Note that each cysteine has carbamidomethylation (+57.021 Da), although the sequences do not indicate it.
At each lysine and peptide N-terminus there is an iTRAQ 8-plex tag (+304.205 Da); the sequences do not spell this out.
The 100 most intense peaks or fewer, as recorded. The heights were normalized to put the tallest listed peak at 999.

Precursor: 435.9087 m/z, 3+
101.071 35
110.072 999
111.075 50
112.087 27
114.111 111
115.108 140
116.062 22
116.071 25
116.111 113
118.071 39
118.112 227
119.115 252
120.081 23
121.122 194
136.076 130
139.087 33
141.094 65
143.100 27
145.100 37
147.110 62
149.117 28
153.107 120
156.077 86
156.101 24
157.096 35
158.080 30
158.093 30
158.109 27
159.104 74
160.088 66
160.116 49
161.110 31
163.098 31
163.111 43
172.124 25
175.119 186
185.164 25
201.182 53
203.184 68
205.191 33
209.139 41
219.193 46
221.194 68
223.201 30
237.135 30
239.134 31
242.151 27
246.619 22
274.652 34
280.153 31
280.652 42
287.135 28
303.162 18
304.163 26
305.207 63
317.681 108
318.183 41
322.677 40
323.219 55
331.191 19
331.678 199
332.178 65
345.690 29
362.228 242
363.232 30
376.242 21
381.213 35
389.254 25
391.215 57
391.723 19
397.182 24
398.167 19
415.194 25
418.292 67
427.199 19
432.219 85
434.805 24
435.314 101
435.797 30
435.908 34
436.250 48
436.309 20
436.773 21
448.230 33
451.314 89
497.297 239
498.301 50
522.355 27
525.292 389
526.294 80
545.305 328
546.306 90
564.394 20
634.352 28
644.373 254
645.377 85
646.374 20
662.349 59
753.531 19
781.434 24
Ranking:
1. GYHVIQER 99%
Modified residues: only the fixed ones; Monoisotopic mass: 1304.7144 Da; Mass error: -7.7 ppm; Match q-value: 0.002; Neutral mass: 1304.704 Da; Peptide ends: one end was not made by the enzyme; Order not fixed by the main ion series: none
Annotation: y1 = 175.119, y2 = 304.163, y3 = 432.219, y4 = 545.305, y5 = 644.373, y6 = 781.434, y6 2+ = 391.215, b1 = 362.228, b2 = 525.292, b3 = 662.349, b3 2+ = 331.678, b4 2+ = 381.213, y1-NH3 = 158.093, y2-NH3 = 287.135, y3-NH3 = 415.194, b3-H2O 2+ = 322.677, a2 = 497.297, a3 = 634.352, precursor 3+ = 435.908, int(HV-CO) = 209.139, int(HV) = 237.135, int(IQ) = 242.151, imm Q = 101.071, imm H = 110.072, imm R-NH3 = 112.087, imm Y = 136.076, tag reporter = 114.111, tag reporter = 115.108, tag reporter = 116.111, tag reporter = 118.112, tag reporter = 119.115, tag reporter = 121.122, imm H isotope = 111.075, b3 2+ isotope = 332.178, b1 isotope = 363.232, a2 isotope = 498.301, b2 isotope = 526.294, y4 isotope = 546.306, y5 isotope = 645.377

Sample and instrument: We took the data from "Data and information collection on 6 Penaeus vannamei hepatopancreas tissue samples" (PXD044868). The biological source of the sample is Penaeus vannamei. Recorded for this sample: material: hepatopancreas; treatment: white spot syndrome virus infection; time: 12 h post infection. Protease used: trypsin. Spectra from Q Exactive HF.